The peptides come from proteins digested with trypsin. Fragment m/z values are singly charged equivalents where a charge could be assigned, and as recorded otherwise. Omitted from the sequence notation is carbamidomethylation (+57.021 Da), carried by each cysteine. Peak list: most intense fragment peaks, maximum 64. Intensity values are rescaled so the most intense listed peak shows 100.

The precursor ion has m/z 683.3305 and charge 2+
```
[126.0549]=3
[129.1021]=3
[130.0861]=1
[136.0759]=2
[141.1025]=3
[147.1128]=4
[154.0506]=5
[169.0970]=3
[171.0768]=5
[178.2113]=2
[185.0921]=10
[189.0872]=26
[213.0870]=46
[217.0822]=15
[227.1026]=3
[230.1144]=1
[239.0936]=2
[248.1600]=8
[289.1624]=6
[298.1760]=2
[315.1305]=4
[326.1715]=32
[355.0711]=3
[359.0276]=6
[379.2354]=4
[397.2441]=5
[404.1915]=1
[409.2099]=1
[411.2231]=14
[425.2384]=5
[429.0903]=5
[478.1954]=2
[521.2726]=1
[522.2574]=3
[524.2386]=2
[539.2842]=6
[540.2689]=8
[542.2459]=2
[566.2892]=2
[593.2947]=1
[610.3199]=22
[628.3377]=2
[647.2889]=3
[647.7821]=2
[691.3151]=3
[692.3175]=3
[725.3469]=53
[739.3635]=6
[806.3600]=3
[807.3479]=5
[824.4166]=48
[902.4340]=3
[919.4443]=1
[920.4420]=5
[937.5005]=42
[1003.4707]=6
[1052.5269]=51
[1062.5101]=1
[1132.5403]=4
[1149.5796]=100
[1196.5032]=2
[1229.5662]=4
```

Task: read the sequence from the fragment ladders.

With m/z 683.3305 and charge 2+, the precursor has a neutral mass of 1364.646 Da.

The y series goes from the C-terminus, and its starting value is water plus a proton (19.018):
y1 147.1128: +128.0950 = K
y2 248.1600: +101.0472 = T
y3 411.2231: +163.0631 = Y
y4 539.2842: +128.0611 = Q
y5 610.3199: +71.0357 = A
y6 725.3469: +115.0270 = D
y7 824.4166: +99.0697 = V
y8 937.5005: +113.0839 = L/I
y9 1052.5269: +115.0264 = D
y10 1149.5796: +97.0527 = P
Mass difference, last y ion to MH+: 216.07 = maybe D + T, or E + S; order not shown

Starting from a proton (1.007), the b series reads from the N-terminus:
b2 217.0822: +216.0749 = maybe D + T, or E + S; order not shown
b? 542.2459: +325.1637 = a stretch of undetermined residues

Together the steps give <gap 216.0749>PDLVDAQYTK, with each open stretch written as its mass. L stands for leucine or isoleucine, which have the same mass.

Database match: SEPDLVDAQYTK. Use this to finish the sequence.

SE weighs 216.075, for the gap of 216.0749.
Whole peptide: calculated 1364.646 Da, measured 1364.646.

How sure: 99%
Annotated peaks: {"1149.5796": "y10", "725.3469": "y6", "1052.5269": "y9", "824.4166": "y7", "213.0870": "internal-PD", "937.5005": "y8", "326.1715": "internal-PDL", "189.0872": "a2", "610.3199": "y5", "217.0822": "b2", "411.2231": "y3", "185.0921": "internal-PD-CO", "248.1600": "y2", "540.2689": "internal-PDLVD", "539.2842": "y4", "425.2384": "internal-PDLV", "315.1305": "internal-DAQ", "147.1128": "y1", "522.2574": "y4-NH3", "129.1021": "y1-H2O", "227.1026": "internal-EP", "478.1954": "internal-DAQY", "566.2892": "y10-H2O^2", "136.0759": "immonium Y", "542.2459": "b5", "524.2386": "b5-H2O", "130.0861": "y1-NH3", "521.2726": "y4-H2O", "593.2947": "y5-NH3"}